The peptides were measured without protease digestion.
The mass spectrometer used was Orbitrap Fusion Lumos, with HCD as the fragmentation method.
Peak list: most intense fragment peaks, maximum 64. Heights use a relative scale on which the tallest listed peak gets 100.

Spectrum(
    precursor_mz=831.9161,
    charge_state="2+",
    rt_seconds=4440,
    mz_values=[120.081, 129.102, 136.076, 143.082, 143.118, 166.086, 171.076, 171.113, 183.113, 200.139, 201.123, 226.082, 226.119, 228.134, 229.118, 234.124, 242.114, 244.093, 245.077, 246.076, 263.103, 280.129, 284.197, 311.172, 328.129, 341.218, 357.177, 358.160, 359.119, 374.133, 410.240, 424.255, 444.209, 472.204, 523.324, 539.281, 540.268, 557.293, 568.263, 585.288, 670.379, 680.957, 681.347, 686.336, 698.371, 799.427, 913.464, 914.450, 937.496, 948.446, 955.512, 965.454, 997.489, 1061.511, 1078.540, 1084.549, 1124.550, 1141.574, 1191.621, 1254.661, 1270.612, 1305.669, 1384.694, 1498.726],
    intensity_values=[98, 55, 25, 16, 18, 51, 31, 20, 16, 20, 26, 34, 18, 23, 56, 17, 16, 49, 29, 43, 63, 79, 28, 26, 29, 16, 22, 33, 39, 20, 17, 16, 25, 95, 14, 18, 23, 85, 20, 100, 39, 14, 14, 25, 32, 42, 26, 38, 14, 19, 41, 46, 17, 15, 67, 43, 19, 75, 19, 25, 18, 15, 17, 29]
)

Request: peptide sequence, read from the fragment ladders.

From precursor m/z 831.9161 and charge 2+, the neutral mass comes to 1661.818 Da.

y ladder as read from the C-terminus, with water plus a proton (19.018) as the base:
y1 166.086: +147.068 = F
y2 280.129: +114.043 = N
y ion 965.454: +685.325 = a gap, not read here
y ion 1078.540: +113.086 = L/I
y ion 1191.621: +113.081 = L/I
y ion 1305.669: +114.048 = N
The last y ion falls 357.16 short of MH+, which corresponds to a gap, not read here

b series read N-terminus first; origin at a proton (1.007):
b2 229.118: +228.111 = a gap, perhaps D + L/I, or E + V, or M + P
b3 358.160: +129.042 = E
b4 472.204: +114.044 = N
b5 585.288: +113.084 = L/I
b6 698.371: +113.083 = L/I
b8 955.512: +257.141 = a gap, perhaps E + K, or R + T
b9 1084.549: +129.037 = E
b10 1141.574: +57.025 = G
b11 1254.661: +113.087 = L/I
Going from the last b ion to the whole peptide (MH+ minus water): 390.15 = a gap, not read here

From b 1254.661, y 280.129 and the neutral mass: 129.04 = E

Combined: <gap 228.111>ENLL<gap 257.141>EGLENF. These steps give only the mass of each gap. L is written for L/I.

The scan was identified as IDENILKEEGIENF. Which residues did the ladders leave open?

The gap of 228.111 is ID, calculated 228.111.
The gap of 257.141 is KE, calculated 257.138.
Total: 1661.815 Da calculated, 1661.818 Da from the precursor.

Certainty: secure
Fragment annotation:
120.081 → imm. F
143.118 → internal-GI-28
166.086 → y1
171.113 → internal-GI
200.139 → internal-NI-28
201.123 → a2
226.082 → internal-EN-18
228.134 → internal-NI
229.118 → b2
244.093 → internal-EN
245.077 → internal-DE
263.103 → y2-17
280.129 → y2
341.218 → internal-NIL
357.177 → internal-ENI
358.160 → b3
359.119 → internal-DEN
444.209 → a4
472.204 → b4
557.293 → a5
568.263 → b5-17
585.288 → b5
670.379 → a6
681.347 → b6-17
698.371 → b6
937.496 → b8-18
955.512 → b8
965.454 → y8
1061.511 → y9-17
1078.540 → y9
1084.549 → b9
1124.550 → b10-17
1141.574 → b10
1191.621 → y10
1254.661 → b11
1305.669 → y11